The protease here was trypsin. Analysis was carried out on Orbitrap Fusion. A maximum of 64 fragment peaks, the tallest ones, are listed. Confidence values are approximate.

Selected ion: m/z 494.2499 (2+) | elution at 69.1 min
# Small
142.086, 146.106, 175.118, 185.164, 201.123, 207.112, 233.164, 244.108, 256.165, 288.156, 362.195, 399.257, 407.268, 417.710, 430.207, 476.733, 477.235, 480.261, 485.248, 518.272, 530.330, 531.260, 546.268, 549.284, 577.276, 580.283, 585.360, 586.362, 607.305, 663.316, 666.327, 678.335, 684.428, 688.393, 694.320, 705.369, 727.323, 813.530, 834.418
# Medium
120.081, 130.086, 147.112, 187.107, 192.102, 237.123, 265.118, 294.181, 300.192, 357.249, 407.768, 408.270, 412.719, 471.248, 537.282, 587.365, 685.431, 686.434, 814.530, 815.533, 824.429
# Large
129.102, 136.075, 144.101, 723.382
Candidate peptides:
1. YTK[Carboxymethyl]GWFK (moderate, 75%)
Observed mass: 986.485 Da
Assigned peaks:
147.112  y1
294.181  y2
480.261  y3
537.282  y4
723.382  y5
362.195  y5(2+)
824.429  y6
412.719  y6(2+)
265.118  b2
694.320  b5
129.102  y1-18
130.086  y1-17
237.123  a2
666.327  a5
485.248  parent-18(2+)
244.108  internal-GW
288.156  internal-TK[Carboxymethyl]
430.207  internal-K[Carboxymethyl]GW
531.260  internal-TK[Carboxymethyl]GW
577.276  internal-K[Carboxymethyl]GWF
120.081  imm F
136.075  imm Y